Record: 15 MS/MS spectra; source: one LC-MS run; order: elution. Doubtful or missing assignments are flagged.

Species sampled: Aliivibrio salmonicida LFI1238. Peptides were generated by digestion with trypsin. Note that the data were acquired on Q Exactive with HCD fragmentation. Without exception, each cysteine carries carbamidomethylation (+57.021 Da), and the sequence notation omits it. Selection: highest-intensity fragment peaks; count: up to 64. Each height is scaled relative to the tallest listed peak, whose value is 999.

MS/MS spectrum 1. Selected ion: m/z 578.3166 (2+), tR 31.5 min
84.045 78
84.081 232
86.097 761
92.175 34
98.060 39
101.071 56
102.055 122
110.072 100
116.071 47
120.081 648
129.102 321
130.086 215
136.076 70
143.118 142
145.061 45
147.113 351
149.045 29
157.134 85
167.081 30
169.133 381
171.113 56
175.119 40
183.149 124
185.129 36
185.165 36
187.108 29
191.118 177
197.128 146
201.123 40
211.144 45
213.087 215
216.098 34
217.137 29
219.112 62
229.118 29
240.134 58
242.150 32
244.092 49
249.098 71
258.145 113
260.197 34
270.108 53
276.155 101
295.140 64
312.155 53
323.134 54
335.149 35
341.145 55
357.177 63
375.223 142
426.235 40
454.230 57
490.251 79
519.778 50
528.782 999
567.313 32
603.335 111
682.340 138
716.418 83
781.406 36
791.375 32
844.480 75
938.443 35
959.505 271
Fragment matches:
147.113 y1
276.155 y2
375.223 y3
490.251 y4
603.335 y5
716.418 y6
844.480 y8
959.505 y9
528.782 y10²⁺
197.128 b2
312.155 b3
781.406 b8
129.102 y1-H2O
130.086 y1-NH3
258.145 y2-H2O
519.778 y10-H2O²⁺
169.133 a2
157.134 int. AL-CO
185.129 int. AL
201.123 int. LD-CO
213.087 int. PN[+0.9840]
229.118 int. LD
242.150 int. GAL
244.092 int. N[+0.9840]GA
270.108 int. PN[+0.9840]G
341.145 int. PN[+0.9840]GA
357.177 int. N[+0.9840]GAL
454.230 int. PN[+0.9840]GAL
567.313 int. PN[+0.9840]GALL
84.045 immonium E-H2O
84.081 immonium K-NH3
86.097 immonium L/I
102.055 immonium E
Best hit: VPN[+0.9840]GALLDVEK (prob. 99%)
Theoretical neutral mass: 1154.6183 Da
Intensity explained: 69%
Bonds covered: 9 of 10
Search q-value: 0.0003

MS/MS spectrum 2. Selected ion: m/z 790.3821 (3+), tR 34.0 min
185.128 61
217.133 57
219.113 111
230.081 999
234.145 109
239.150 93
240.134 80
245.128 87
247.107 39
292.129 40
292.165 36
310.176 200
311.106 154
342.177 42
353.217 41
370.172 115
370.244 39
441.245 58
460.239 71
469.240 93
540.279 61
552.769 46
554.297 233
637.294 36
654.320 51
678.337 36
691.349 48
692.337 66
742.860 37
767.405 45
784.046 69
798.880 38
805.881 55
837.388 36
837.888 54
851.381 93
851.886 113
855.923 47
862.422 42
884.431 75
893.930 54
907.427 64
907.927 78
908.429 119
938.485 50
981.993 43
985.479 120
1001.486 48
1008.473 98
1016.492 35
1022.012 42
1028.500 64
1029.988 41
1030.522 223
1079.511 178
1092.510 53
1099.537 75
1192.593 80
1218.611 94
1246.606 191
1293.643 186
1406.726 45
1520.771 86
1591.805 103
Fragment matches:
310.176 y2
554.297 y4
884.431 y7
985.479 y8
1092.510 y19²⁺
185.128 b2
1028.500 b10
1099.537 b11
1246.606 b12
692.337 b13²⁺
742.860 b14²⁺
851.381 b16²⁺
907.927 b17²⁺
1029.988 b19²⁺
292.165 y2-H2O
552.769 y9-H2O²⁺
1218.611 a12
784.046 precursor-H2O³⁺
851.886 b16²⁺ M+1
908.429 b17²⁺ M+1
Best hit: ALGSEIRDGEAFHTGCIPFYK via the M+1 peak (prob. 90%)
Theoretical neutral mass: 2367.1318 Da
Intensity explained: 31%
Bonds covered: 9 of 20
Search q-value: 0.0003

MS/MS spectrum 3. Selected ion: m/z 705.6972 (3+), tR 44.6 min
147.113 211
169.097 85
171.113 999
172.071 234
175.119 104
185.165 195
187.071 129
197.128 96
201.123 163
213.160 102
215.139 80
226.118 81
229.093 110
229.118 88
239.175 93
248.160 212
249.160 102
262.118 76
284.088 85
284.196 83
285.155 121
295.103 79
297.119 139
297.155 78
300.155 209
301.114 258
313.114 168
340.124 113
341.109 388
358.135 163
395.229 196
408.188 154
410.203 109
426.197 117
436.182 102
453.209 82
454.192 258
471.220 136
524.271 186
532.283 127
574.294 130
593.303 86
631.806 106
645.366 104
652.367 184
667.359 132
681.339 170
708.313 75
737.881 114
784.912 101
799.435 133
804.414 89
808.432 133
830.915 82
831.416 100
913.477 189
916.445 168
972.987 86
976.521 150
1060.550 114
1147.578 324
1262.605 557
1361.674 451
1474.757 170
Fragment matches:
147.113 y1
248.160 y2
395.229 y3
524.271 y4
652.367 y5
799.435 y6
913.477 y7
1060.550 y8
1147.578 y9
574.294 y9²⁺
1262.605 y10
631.806 y10²⁺
1361.674 y11
681.339 y11²⁺
1474.757 y12
737.881 y12²⁺
830.915 y14²⁺
916.445 y16²⁺
972.987 y17²⁺
171.113 b2
284.196 b3
172.071 int. GN
185.165 int. VL-CO
187.071 int. GE
213.160 int. VL
229.093 int. GNG
262.118 int. FN
285.155 int. LGN
300.155 int. GEI
301.114 int. NGE
358.135 int. GNGE
831.416 y14²⁺ M+1
Best hit: AVLGNGEIVDSFNFKEFTK (prob. 99%)
Theoretical neutral mass: 2114.0684 Da
Intensity explained: 63%
Bonds covered: 15 of 18
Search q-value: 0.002

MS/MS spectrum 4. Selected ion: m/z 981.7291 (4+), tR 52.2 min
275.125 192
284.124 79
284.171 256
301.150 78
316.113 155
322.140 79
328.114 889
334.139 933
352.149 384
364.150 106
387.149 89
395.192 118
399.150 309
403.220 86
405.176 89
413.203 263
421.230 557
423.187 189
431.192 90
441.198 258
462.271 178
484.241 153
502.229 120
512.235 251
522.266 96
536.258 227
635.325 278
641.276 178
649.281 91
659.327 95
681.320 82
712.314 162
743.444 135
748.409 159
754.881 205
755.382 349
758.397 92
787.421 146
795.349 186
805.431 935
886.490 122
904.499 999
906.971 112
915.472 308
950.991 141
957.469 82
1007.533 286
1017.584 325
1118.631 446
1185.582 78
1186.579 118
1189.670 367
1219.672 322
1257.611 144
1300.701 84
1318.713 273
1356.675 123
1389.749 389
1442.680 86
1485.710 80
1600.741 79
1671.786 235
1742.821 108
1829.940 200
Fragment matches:
284.171 y2
421.230 y3
536.258 y4
635.325 y5
748.409 y6
805.431 y7
403.220 y7²⁺
904.499 y8
1017.584 y9
1118.631 y10
1189.670 y11
1318.713 y12
1389.749 y13
1829.940 y17
915.472 y17²⁺
950.991 y18²⁺
352.149 b3
423.187 b4
787.421 y7-H2O
886.490 y8-H2O
1300.701 y12-H2O
334.139 b3-H2O
405.176 b4-H2O
1742.821 b33-H2O²⁺
395.192 a4
275.125 int. HH
284.124 int. APD
301.150 int. TQA
316.113 int. GEE
322.140 int. SYA
328.114 int. PDD
387.149 int. AGEE
399.150 int. APDD
441.198 int. PDDI
512.235 int. PDDIA
641.276 int. PDDIAE
Best hit: TSYAGEEVYIVDHSELTQAPDDIAEATIVGIVDHHK via the M+1 peak (prob. 80%); TSYAGEEVYIVDHSELTQ[+0.9840]APDDIAEATIVGIVDHHK (prob. 5%)
The extra dalton could be deamidation or an isotope peak.

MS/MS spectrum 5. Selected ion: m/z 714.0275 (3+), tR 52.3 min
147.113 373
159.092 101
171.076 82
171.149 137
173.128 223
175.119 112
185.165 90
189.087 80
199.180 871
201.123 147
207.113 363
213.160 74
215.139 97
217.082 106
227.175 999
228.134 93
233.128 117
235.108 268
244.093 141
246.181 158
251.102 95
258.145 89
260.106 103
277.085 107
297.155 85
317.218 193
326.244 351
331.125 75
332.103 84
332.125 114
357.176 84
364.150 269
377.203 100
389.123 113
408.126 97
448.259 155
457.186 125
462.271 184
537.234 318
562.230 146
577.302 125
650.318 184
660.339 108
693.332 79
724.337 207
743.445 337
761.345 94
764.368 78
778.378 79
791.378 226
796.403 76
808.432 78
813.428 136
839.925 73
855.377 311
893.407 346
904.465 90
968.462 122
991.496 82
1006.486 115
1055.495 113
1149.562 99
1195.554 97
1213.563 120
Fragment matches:
147.113 y1
246.181 y2
317.218 y3
448.259 y4
577.302 y5
724.337 y6
855.377 y7
968.462 y8
1055.495 y9
1213.563 y11
227.175 b2
326.244 b3
813.428 b8
660.339 y6-CH4SO
791.378 y7-CH4SO
904.465 y8-CH4SO
991.496 y9-CH4SO
1149.562 y11-CH4SO
1195.554 y11-H2O
796.403 b8-NH3
199.180 a2
171.076 int. TS-H2O
173.128 int. SL-CO
185.165 int. LV-CO
189.087 int. TS
201.123 int. SL
213.160 int. LV
228.134 int. GLG
260.106 int. VC
277.085 int. M[+15.9949]E
332.103 int. CGN
332.125 int. EMA
389.123 int. CGNG
408.126 int. MM[+15.9949]E
Best hit: ILVVCGNGLGTSLMM[+15.9949]EMAVK via the M+1 peak (prob. 98%)
Theoretical neutral mass: 2138.0608 Da
Intensity explained: 59%
Bonds covered: 13 of 19
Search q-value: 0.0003

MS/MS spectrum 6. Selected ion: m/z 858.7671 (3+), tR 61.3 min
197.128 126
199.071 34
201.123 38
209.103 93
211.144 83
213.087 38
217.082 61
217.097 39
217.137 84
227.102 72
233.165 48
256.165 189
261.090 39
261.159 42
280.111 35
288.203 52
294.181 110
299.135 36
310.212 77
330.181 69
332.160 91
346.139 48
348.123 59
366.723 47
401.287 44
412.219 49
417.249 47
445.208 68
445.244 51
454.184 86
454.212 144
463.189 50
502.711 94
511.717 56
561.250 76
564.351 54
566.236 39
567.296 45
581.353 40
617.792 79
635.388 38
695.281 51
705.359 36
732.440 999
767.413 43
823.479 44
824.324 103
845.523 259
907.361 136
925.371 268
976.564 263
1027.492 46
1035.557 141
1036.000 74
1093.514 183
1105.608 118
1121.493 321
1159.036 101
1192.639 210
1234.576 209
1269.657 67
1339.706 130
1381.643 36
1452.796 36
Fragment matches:
288.203 y2
401.287 y3
564.351 y4
635.388 y5
732.440 y6
366.723 y6²⁺
845.523 y7
976.564 y8
1105.608 y9
1192.639 y10
1339.706 y11
1452.796 y12
209.103 b2
566.236 b5
695.281 b6
824.324 b7
925.371 b8
463.189 b8²⁺
511.717 b9²⁺
1121.493 b10
561.250 b10²⁺
1234.576 b11
617.792 b11²⁺
1381.643 b12
907.361 b8-H2O
454.184 b8-H2O²⁺
502.711 b9-H2O²⁺
197.128 int. PV
199.071 int. SE-H2O
211.144 int. LP
217.082 int. SE
227.102 int. PE
233.165 int. LF-CO
261.090 int. EM
261.159 int. LF
310.212 int. PVL
332.160 int. PAY
348.123 int. SEM
445.244 int. LPAY
Best hit: HAPEMEETPVLFSEMLPAYILR via the M+1 peak (prob. 99%)
Theoretical neutral mass: 2572.2706 Da
Intensity explained: 72%
Bonds covered: 17 of 21
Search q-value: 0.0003

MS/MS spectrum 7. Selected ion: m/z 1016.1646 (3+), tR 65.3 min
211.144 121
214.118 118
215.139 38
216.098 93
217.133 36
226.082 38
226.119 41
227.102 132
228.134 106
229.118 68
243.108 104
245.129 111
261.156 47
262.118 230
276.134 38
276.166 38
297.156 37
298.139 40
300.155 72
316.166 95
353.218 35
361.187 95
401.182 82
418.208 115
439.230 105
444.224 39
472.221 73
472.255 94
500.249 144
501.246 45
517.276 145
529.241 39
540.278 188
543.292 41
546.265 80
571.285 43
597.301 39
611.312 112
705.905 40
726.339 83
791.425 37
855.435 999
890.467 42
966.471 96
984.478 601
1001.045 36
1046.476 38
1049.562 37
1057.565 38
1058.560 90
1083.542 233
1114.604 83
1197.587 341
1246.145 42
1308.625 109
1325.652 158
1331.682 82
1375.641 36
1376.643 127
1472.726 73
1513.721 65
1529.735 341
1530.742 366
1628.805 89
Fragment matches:
276.166 y2
439.230 y3
540.278 y4
611.312 y5
855.435 y7
984.478 y8
1083.542 y9
1197.587 y10
1325.652 y11
1472.726 y12
1529.735 y13
1628.805 y14
418.208 b4
517.276 b5
297.156 y5-H2O²⁺
966.471 y8-H2O
1308.625 y11-NH3
401.182 b4-NH3
500.249 b5-NH3
571.285 b6-NH3
214.118 int. NV
217.133 int. PF-CO
227.102 int. EP
229.118 int. LD
243.108 int. QN
245.129 int. PF
262.118 int. FN
276.134 int. FQ
300.155 int. ALD
316.166 int. PFA
361.187 int. VFN
1530.742 y13 M+1
Best hit: GVFNVALDVDGACVVGFQNVEPFATYTR via the M+1 peak (prob. 99%)
Theoretical neutral mass: 3044.4702 Da
Intensity explained: 74%
Bonds covered: 14 of 27
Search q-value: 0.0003

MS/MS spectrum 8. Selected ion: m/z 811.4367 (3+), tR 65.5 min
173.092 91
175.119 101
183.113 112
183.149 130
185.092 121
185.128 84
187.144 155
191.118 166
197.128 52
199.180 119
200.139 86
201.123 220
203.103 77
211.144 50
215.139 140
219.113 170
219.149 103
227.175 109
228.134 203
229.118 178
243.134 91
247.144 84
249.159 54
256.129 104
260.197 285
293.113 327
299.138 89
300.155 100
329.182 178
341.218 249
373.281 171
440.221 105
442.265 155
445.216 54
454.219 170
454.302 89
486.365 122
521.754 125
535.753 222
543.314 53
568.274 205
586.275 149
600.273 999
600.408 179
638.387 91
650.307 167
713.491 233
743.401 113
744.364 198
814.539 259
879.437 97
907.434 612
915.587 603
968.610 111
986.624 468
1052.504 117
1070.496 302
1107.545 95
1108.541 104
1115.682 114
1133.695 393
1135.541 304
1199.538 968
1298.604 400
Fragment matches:
260.197 y2
373.281 y3
187.144 y3²⁺
486.365 y4
600.408 y5
713.491 y6
814.539 y7
915.587 y8
986.624 y9
1133.695 y10
744.364 b6
907.434 b7
454.219 b7²⁺
1070.496 b8
535.753 b8²⁺
1199.538 b9
600.273 b9²⁺
1298.604 b10
968.610 y9-H2O
1115.682 y10-H2O
445.216 b7-H2O²⁺
1135.541 b9-CH4SO
879.437 a7
173.092 int. AT
183.149 int. PL-CO
185.092 int. TT-H2O
191.118 int. FA-CO
197.128 int. TL-H2O
199.180 int. LL-CO
200.139 int. LN-CO
201.123 int. EV-CO
203.103 int. TT
211.144 int. PL
215.139 int. TL
219.113 int. FA
219.149 int. VF-CO
227.175 int. LL
228.134 int. LN
229.118 int. EV
247.144 int. VF
293.113 int. YE
329.182 int. TLN
341.218 int. LNL
442.265 int. TLNL
454.302 int. LNLL
Best hit: M[+15.9949]PLRETYYEVFATTLNLLIK via the M+1 peak (prob. 99%)
Theoretical neutral mass: 2430.2869 Da
Intensity explained: 84%
Bonds covered: 13 of 19
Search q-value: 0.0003

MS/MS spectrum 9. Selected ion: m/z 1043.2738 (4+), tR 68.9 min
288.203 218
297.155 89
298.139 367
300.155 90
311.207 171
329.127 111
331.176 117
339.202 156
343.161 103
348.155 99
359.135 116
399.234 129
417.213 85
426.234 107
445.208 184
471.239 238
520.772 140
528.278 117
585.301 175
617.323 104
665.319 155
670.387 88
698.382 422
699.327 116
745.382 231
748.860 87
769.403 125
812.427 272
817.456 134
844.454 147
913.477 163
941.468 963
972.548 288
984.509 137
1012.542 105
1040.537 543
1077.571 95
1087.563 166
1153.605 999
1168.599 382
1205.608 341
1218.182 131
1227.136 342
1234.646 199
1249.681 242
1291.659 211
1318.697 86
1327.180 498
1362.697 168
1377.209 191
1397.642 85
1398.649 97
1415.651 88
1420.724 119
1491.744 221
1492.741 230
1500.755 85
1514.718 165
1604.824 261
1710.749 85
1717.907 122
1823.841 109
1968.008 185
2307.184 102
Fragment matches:
288.203 y2
617.323 y5
745.382 y6
844.454 y7
972.548 y8
1087.563 y9
1234.646 y10
1362.697 y11
1491.744 y12
1604.824 y13
1717.907 y14
1968.008 y16
984.509 y16²⁺
1153.605 y20²⁺
769.403 y20³⁺
1227.136 y21²⁺
1291.659 y22²⁺
1327.180 y23²⁺
399.234 b3
528.278 b4
585.301 b5
698.382 b6
812.427 b7
941.468 b8
471.239 b8²⁺
1040.537 b9
520.772 b9²⁺
1168.599 b10
1415.651 b12
1514.718 b13
1397.642 b12-H2O
1398.649 b12-NH3
699.327 b12-H2O²⁺
748.860 b13-H2O²⁺
670.387 a6
913.477 a8
1012.542 a9
300.155 int. EGI
339.202 int. PGAI
343.161 int. NEV
348.155 int. AEF
426.234 int. PGAIS
445.208 int. AEFP
1492.741 y12 M+1
Best hit: RIEEGINEVQCSVAEFPGAISYLLEQFDKVQAEEIR via the M+3 peak (prob. 99%)
Theoretical neutral mass: 4166.0630 Da
Intensity explained: 77%
Bonds covered: 25 of 35
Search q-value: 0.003

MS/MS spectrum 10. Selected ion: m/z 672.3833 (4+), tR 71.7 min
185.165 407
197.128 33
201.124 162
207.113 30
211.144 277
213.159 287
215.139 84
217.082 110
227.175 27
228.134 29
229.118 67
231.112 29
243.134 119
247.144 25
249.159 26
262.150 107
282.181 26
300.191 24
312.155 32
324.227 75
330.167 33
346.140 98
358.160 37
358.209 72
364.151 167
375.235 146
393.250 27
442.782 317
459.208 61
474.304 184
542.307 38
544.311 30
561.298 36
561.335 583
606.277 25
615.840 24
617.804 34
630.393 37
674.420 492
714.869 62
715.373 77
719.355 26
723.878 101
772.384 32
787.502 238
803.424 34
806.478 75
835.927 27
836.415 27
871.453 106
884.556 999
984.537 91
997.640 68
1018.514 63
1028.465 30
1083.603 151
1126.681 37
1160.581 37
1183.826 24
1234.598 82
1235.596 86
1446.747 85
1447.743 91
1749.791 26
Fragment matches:
262.150 y2
375.235 y3
474.304 y4
561.335 y5
674.420 y6
787.502 y7
884.556 y8
442.782 y8²⁺
997.640 y9
1126.681 y10
213.159 b2
984.537 b9
1083.603 b10
542.307 b10²⁺
615.840 b11²⁺
1446.747 b13
723.878 b13²⁺
358.209 y3-NH3
544.311 y5-NH3
714.869 b13-H2O²⁺
835.927 b15-H2O²⁺
185.165 a2
201.124 int. VT
211.144 int. LP
215.139 int. IE-CO
217.082 int. TD
227.175 int. LI
228.134 int. LN
229.118 int. DI
243.134 int. IE
247.144 int. VF
282.181 int. ISV-H2O
300.191 int. ISV
312.155 int. TDI-H2O
324.227 int. LPL
330.167 int. TDI
346.140 int. FTD-H2O
358.160 int. DIE
364.151 int. FTD
459.208 int. TDIE
715.373 b13-H2O²⁺ M+1
1447.743 b13 M+1
Best hit: LVTDEKLNAVFTDIELPLISVLSR via the M+1 peak (prob. 99%)
Theoretical neutral mass: 2684.5000 Da
Intensity explained: 87%
Bonds covered: 14 of 23
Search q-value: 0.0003

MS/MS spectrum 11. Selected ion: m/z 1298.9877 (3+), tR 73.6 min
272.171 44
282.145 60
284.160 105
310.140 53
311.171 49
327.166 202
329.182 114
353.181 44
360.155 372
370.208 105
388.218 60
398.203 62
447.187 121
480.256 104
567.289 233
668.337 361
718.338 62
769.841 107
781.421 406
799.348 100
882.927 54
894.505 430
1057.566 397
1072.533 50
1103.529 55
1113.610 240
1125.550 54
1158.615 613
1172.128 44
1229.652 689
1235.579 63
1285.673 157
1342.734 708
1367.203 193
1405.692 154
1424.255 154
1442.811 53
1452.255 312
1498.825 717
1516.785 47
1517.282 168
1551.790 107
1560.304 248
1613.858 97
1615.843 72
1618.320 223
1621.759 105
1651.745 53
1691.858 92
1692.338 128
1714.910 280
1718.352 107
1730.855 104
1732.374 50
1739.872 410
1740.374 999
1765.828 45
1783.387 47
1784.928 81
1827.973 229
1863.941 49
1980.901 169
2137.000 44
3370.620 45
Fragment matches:
480.256 y4
567.289 y5
668.337 y6
781.421 y7
894.505 y8
1057.566 y9
1158.615 y10
1229.652 y11
1342.734 y12
1498.825 y14
1613.858 y15
1714.910 y16
1827.973 y17
1113.610 y20²⁺
1285.673 y23²⁺
1367.203 y24²⁺
1452.255 y26²⁺
1516.785 y27²⁺
1560.304 y28²⁺
1739.872 y31²⁺
1783.387 y32²⁺
329.182 b4
1551.790 y28-NH3²⁺
1730.855 y31-H2O²⁺
311.171 b4-H2O
398.203 b5-H2O
360.155 int. PFD
447.187 int. SPFD
1517.282 y27²⁺ M+1
1740.374 y31²⁺ M+1
Best hit: GLASSPFDSEGLYTQDREIITDGVLATYLLTSYAAR via the M+1 peak (prob. 99%)
Theoretical neutral mass: 3892.9371 Da
Intensity explained: 76%
Bonds covered: 21 of 35
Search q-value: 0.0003

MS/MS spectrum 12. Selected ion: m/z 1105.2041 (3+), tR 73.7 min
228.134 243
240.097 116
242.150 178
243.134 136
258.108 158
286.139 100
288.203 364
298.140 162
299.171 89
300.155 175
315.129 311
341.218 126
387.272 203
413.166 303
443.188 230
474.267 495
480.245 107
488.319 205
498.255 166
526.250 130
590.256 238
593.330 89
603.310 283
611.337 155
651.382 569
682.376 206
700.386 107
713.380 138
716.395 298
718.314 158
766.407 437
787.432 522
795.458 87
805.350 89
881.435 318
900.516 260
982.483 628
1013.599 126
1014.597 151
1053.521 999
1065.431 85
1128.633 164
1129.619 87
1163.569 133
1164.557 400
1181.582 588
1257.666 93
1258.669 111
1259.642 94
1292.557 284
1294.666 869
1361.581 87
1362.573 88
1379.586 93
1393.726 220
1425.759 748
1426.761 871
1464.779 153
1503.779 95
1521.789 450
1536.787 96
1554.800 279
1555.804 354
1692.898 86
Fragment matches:
288.203 y2
387.272 y3
488.319 y4
651.382 y5
766.407 y6
881.435 y7
982.483 y8
1053.521 y9
1181.582 y10
1294.666 y11
1393.726 y12
1464.779 y13
1521.789 y14
315.129 b3
443.188 b4
590.256 b5
718.314 b6
805.350 b7
1065.431 b9
1292.557 b11
1379.586 b12
1163.569 y10-H2O
1164.557 y10-NH3
1503.779 y14-H2O
1361.581 b12-H2O
1362.573 b12-NH3
228.134 int. NL
240.097 int. EQ-H2O
242.150 int. LQ
243.134 int. LE
258.108 int. EQ
299.171 int. GIGA
300.155 int. LEG
341.218 int. VLQ
Best hit: NAEQFQSEMNLSLEGIGAVLQATDDYTVIR via the M+1 peak (prob. 99%)
Theoretical neutral mass: 3311.5980 Da
Intensity explained: 58%
Bonds covered: 21 of 29
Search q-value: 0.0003

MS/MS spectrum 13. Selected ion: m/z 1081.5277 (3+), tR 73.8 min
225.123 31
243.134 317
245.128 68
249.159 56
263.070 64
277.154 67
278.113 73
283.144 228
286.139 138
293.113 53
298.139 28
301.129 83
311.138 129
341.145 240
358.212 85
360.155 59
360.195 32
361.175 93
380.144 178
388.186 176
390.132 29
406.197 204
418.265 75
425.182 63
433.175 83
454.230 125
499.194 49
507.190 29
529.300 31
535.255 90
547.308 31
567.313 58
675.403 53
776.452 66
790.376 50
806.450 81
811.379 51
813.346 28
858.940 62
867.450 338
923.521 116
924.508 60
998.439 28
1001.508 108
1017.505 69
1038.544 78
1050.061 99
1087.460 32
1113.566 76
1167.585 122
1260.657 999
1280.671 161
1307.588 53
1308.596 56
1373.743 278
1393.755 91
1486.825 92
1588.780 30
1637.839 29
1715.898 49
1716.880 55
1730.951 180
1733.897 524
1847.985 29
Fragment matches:
418.265 y4
547.308 y5
675.403 y6
776.452 y7
923.521 y8
1038.544 y9
1167.585 y10
1280.671 y11
1393.755 y12
1733.897 y15
867.450 y15²⁺
1113.566 y19²⁺
243.134 b2
406.197 b3
529.300 y5-H2O
1715.898 y15-H2O
1716.880 y15-NH3
858.940 y15-NH3²⁺
225.123 b2-H2O
388.186 b3-H2O
535.255 b4-H2O
813.346 b6-NH3
998.439 b7-H2O
341.145 int. PNE
380.144 int. SEY
425.182 int. FYN
454.230 int. IPNE
567.313 int. PNEIL
Best hit: ELYFYNWSEYIPNEILEDFTKETGIK via the M+1 peak (prob. 99%)
Theoretical neutral mass: 3240.5543 Da
Intensity explained: 48%
Bonds covered: 13 of 25
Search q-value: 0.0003

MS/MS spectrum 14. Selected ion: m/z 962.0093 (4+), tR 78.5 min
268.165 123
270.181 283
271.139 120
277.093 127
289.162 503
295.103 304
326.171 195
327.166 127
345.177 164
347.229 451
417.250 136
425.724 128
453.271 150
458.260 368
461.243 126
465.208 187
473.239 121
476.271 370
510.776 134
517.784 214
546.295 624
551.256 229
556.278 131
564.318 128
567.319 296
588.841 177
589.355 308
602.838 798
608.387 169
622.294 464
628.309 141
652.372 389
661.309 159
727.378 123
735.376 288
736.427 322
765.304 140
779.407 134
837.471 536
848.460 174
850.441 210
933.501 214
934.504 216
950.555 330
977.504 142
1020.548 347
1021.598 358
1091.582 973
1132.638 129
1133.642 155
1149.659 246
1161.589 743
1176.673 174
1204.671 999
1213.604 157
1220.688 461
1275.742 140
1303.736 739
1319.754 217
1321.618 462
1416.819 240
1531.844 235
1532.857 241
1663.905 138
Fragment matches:
347.229 y3
476.271 y4
589.355 y5
736.427 y6
837.471 y7
950.555 y8
1021.598 y9
1149.659 y10
1220.688 y11
1319.754 y12
608.387 b6
1020.548 b10
510.776 b10²⁺
1091.582 b11
546.295 b11²⁺
1204.671 b12
602.838 b12²⁺
1303.736 b13
652.372 b13²⁺
1416.819 b14
1531.844 b15
977.504 b19²⁺
458.260 y4-H2O
1176.673 a12
1275.742 a13
268.165 int. VAP
270.181 int. VVA
271.139 int. AQA
327.166 int. ESK-H2O
345.177 int. ESK
1532.857 b15 M+1
Best hit: AVAPLRPAEDALVLDSTSM[+15.9949]NIDEVVAQALTFIESKL via the M+2 peak (prob. 95%); AVAPLRPAEDALVLDSTSM[+15.9949]N[+0.9840]IDEVVAQALTFIESKL via the M+1 peak (prob. 5%)
The extra dalton could be deamidation or an isotope peak.
Theoretical neutral mass: 3842.0023 Da
Intensity explained: 61%
Bonds covered: 18 of 35
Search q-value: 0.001

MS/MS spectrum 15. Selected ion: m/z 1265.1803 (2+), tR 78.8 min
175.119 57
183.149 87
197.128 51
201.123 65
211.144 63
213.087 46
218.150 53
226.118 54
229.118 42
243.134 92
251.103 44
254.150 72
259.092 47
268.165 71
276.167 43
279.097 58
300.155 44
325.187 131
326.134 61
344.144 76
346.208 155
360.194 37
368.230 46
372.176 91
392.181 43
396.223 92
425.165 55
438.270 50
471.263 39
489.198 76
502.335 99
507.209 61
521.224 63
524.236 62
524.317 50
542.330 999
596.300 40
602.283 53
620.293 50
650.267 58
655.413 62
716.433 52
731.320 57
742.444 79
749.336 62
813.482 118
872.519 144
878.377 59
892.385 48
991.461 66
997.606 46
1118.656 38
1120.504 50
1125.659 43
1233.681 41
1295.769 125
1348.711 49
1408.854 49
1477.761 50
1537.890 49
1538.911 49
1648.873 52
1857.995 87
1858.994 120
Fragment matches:
218.150 y2
346.208 y4
542.330 y6
655.413 y7
742.444 y8
813.482 y9
997.606 y11
1125.659 y12
1295.769 y14
1408.854 y15
1537.890 y16
229.118 b2
344.144 b3
507.209 b4
620.293 b5
749.336 b6
878.377 b7
991.461 b8
1120.504 b9
326.134 b3-H2O
489.198 b4-H2O
602.283 b5-H2O
731.320 b6-H2O
201.123 a2
183.149 int. IP-CO
197.128 int. PV
211.144 int. IP
243.134 int. LE
251.103 int. DY-CO
254.150 int. PVG
259.092 int. EE
279.097 int. DY
300.155 int. ELG
325.187 int. PVGA
372.176 int. LEE
392.181 int. DYL
396.223 int. PVGAA
521.224 int. DYLE
Best hit: EVDYLEEIELGIQALASIPVGAAK via the M+1 peak (prob. 99%)
Theoretical neutral mass: 2527.3421 Da
Intensity explained: 70%
Bonds covered: 17 of 23
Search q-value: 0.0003